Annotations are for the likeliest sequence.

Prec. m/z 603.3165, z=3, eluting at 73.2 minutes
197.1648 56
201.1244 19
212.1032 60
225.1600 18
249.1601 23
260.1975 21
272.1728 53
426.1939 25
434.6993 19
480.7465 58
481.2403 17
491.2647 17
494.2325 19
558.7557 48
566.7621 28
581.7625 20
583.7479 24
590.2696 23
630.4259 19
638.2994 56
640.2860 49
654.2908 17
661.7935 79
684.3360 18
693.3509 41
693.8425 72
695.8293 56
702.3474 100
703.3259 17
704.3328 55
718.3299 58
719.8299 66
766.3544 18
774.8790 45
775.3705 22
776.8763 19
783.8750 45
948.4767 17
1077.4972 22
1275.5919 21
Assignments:
ion	m/z
y2	260.1975
y6	630.4259
y12²⁺	702.3474
y13²⁺	783.8750
b7²⁺	434.6993
b11²⁺	661.7935
b12²⁺	718.3299
b13²⁺	774.8790
y12-H2O²⁺	693.3509
y12-NH3²⁺	693.8425
y13-NH3²⁺	775.3705
b2-NH3	225.1600
b13-NH3²⁺	766.3544
Possible sequences:
* KLYPNVDFYSGIILK, carrying a calcium ion in place of two protons (+37.947 Da) at an undetermined site (prob. 90%)

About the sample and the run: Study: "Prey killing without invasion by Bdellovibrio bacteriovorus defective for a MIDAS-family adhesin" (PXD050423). Sample conditions: organism: Escherichia coli prey with Bdellovibrio bacteriovorus predator; strain: B. bacteriovorus HD100 Δbd0875 on E. coli S17-1; material: empty bdelloplasts enriched by Percoll gradient; genotype: predator deletion of bd0875 (MIDAS adhesin). The protease here was trypsin. The peptide ions were fragmented by HCD; the mass spectrometer was Q Exactive.